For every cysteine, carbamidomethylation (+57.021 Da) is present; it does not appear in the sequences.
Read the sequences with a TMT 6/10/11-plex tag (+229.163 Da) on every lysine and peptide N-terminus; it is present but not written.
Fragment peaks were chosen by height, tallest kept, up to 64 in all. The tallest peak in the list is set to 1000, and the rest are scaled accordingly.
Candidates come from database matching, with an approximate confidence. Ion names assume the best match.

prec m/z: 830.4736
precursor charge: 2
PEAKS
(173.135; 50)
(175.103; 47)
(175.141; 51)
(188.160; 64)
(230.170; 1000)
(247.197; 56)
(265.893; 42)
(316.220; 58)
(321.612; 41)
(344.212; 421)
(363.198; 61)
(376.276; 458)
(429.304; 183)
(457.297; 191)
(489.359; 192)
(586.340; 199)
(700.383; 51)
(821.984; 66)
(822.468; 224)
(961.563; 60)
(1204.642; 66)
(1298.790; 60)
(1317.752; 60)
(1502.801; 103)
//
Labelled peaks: 376.276 y1 | 489.359 y2 | 344.212 b1 | 457.297 b2 | 586.340 b3 | 700.383 b4 | 316.220 a1 | 429.304 a2 | 230.170 tag ion
Best hit: NLENTQNQIK
Confidence in the match: 0.99
Modifications: only the fixed ones
Molecular formula: C65[13C]8H124N18[15N]2O23
Precursor mass error: -1.9 ppm
Protein match: Uveal autoantigen with coiled-coil domains and ankyrin repeats (UACA, Q9BZF9)
Species: Homo sapiens
Observed mass: 1658.933 Da

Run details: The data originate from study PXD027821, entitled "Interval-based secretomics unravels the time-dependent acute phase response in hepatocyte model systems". The sample material stems from Homo sapiens. Sample conditions: material: secretome (cell culture supernatant). Cleaved with trypsin. Spectra from Q Exactive.